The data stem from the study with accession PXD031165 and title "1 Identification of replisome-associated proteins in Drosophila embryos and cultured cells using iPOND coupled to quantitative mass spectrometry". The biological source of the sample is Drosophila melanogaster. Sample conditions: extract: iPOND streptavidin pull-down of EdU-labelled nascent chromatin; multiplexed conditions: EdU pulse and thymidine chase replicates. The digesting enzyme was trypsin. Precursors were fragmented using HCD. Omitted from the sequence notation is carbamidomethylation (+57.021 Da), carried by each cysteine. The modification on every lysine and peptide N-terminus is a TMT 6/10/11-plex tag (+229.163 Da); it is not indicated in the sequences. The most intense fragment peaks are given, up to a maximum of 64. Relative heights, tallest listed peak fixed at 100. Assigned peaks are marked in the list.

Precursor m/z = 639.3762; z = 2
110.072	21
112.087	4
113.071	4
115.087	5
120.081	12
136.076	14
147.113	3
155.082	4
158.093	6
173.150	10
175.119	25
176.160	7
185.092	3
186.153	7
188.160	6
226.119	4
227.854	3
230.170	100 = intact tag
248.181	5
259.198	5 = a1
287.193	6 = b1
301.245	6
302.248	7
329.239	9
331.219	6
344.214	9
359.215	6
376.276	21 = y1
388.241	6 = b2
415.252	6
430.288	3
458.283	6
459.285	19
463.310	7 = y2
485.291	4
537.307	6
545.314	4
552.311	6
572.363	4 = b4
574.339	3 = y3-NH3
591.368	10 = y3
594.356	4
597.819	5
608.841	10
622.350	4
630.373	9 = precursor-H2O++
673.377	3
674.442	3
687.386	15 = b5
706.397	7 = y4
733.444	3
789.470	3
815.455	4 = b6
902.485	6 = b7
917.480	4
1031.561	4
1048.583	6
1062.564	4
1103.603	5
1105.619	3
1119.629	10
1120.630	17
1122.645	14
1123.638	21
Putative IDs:
1. GTALDQSK | almost certain
Chemical formula: C49[13C]8H98N12[15N]2O18
Monoisotopic mass: 1276.7393 Da
Error: -1.1 ppm
Intensity explained: 36%
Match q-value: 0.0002
Taxon: Drosophila melanogaster
Order taken from the database: A3-L4